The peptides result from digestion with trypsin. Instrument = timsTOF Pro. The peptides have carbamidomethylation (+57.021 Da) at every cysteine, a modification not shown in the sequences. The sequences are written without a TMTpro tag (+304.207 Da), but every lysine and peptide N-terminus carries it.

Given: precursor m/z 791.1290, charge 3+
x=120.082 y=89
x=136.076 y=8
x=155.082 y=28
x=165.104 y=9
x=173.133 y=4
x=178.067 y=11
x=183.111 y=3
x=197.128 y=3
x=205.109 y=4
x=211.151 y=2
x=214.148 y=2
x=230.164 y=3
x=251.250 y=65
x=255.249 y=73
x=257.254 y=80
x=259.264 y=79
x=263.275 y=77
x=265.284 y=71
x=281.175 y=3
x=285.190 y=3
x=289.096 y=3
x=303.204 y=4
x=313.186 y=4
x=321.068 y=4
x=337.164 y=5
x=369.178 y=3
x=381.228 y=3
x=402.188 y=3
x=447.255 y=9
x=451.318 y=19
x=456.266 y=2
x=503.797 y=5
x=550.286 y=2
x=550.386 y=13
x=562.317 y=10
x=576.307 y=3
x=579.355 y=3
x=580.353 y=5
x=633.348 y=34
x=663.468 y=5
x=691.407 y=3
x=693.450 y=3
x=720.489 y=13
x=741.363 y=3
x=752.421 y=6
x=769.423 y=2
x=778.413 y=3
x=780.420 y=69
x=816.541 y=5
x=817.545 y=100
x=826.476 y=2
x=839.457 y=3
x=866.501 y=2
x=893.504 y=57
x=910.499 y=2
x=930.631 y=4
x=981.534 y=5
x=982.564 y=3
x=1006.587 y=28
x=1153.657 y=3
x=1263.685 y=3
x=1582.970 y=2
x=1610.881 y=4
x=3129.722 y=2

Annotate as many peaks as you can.
m/z 451.318: y1
m/z 550.386: y2
m/z 663.468: y3
m/z 720.489: y4
m/z 817.545: y5
m/z 930.631: y6
m/z 562.317: b3
m/z 633.348: b4
m/z 780.420: b5
m/z 893.504: b6
m/z 1006.587: b7
m/z 1153.657: b8
m/z 752.421: a5
m/z 155.082: int PG
m/z 289.096: int CQ
m/z 120.082: Imm-F

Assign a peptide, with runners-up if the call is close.
#1 DAAAFLLFCQIPGLVK (confidence 0.99)